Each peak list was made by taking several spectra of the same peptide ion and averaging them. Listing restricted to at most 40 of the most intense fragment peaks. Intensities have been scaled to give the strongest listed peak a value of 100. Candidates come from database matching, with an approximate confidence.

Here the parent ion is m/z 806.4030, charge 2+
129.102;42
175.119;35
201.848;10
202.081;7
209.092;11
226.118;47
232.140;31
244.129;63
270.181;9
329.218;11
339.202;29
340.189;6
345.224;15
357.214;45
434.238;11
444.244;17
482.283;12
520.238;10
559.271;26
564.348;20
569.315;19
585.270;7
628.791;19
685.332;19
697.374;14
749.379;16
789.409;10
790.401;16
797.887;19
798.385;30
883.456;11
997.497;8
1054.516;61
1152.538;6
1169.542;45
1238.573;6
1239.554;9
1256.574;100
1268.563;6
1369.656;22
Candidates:
1. DKISNGNWQSHIGR	firm, 99%
Elemental formula: C68H106N24O22
Monoisotopic mass: 1610.7914 Da
Explained intensity: 54%
Backbone bonds with an ion: 12 of 13
Protein match: Bifunctional protein PutA (putA, P09546)
Order not fixed by the main ion series: D1-K2
Annotation: 175.12 -> y1+ | 202.08 -> internal-SN | 226.12 -> b2-H2O+ | 232.14 -> y2+ | 244.13 -> b2+ | 329.22 -> a3+ | 339.20 -> b3-H2O+ | 340.19 -> b3-NH3+ | 345.22 -> y3+ | 357.21 -> b3+ | 444.24 -> b4+ | 482.28 -> y4+ | 569.32 -> y5+ | 697.37 -> y6+ | 797.89 -> precursor-NH3++ | 798.39 -> precursor-NH3++ M+1 | 883.46 -> y7+ | 997.50 -> y8+ | 1054.52 -> y9+ | 1238.57 -> y11-NH3+

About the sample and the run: Sample: Escherichia coli. Precursor fragmentation: HCD.